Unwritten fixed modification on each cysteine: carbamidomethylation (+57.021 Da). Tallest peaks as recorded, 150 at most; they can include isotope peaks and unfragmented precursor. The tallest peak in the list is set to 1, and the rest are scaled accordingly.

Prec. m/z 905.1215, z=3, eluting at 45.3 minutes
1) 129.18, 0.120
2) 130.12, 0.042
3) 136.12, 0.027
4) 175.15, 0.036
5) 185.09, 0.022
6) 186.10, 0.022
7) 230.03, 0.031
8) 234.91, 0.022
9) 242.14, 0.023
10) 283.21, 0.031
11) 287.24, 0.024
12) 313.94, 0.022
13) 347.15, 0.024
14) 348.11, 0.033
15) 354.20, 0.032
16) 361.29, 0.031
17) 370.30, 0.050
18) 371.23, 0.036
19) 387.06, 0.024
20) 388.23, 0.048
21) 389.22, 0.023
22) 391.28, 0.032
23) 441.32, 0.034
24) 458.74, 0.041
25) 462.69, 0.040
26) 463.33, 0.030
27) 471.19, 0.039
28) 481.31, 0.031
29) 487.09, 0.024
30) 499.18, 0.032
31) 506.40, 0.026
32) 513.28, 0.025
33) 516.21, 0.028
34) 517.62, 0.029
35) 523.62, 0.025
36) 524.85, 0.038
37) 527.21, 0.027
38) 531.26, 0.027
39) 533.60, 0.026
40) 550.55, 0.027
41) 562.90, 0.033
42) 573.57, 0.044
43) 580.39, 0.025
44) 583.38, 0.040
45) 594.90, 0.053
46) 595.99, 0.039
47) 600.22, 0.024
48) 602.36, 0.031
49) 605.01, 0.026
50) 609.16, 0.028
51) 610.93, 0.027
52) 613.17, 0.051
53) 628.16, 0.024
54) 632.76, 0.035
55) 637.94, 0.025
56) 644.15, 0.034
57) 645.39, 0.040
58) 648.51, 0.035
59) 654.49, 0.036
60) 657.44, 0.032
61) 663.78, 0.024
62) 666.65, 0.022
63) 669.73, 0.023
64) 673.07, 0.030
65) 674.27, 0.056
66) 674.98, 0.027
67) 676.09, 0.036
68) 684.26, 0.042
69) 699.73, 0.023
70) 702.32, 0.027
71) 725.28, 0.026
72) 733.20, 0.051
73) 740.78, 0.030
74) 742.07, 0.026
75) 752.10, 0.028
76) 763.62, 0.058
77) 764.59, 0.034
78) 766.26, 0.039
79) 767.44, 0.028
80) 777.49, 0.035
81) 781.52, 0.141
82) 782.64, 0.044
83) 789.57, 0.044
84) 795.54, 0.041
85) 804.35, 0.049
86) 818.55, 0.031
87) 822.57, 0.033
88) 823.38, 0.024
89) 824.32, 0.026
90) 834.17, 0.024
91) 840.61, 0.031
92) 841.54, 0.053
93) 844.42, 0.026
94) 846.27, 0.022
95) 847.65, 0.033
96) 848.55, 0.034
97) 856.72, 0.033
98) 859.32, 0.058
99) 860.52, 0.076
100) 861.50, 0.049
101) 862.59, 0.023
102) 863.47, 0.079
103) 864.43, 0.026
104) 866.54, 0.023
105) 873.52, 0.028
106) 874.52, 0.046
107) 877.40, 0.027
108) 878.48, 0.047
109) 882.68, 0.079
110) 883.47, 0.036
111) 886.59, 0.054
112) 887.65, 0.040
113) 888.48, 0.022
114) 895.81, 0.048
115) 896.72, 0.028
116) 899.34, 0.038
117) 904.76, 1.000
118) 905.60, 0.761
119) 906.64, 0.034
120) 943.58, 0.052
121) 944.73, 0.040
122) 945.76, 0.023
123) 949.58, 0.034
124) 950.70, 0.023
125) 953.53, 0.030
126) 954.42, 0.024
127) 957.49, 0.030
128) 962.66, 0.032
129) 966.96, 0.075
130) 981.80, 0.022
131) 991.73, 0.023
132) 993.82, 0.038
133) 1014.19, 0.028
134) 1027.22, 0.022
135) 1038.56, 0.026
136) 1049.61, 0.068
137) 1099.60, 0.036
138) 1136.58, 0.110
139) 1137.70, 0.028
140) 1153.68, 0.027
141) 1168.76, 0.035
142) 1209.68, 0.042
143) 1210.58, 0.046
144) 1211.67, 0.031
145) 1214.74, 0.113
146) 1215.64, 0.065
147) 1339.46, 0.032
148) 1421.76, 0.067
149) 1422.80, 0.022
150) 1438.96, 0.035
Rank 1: TGQTKPPAPGQTQGDISSVSQEQMLK
Conf.: 0.99
Modifications: none | Molecular formula: C113H189N33O42S | Precursor error: +1.4 ppm | Bond coverage: 13 of 25 | Neutral mass: 2712.343 Da | Peptide ends: one end was not made by the enzyme | Order not shown by the fragments: T1-Q3, P6-A8, G10-Q13, G14-D15, S20-Q21, E22-Q23, M24-K26
Fragment assignments: 391.28 = y3+, 648.51 = y5+, 863.47 = y7+, 962.66 = y8+, 1049.61 = y9+, 1136.58 = y10+, 1421.76 = y13+, 966.96 = y18++, 1099.60 = y21++, 287.24 = b3+, 388.23 = b4+, 781.52 = b8+, 878.48 = b9+, 733.20 = b15++, 789.57 = b16++, 129.18 = y1-H2O+, 860.52 = b9-H2O+, 782.64 = b8+ isotope, 864.43 = y7+ isotope, 1137.70 = y10+ isotope, 1422.80 = y13+ isotope

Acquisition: The sample under study is from Methylorubrum extorquens PA1. Experimental condition: strain: PA1; material: bacterial cells. Protein cleavage by trypsin. Measured on Orbitrap Fusion (HCD). Fragment masses are of low resolution, good to about 0.5 m/z.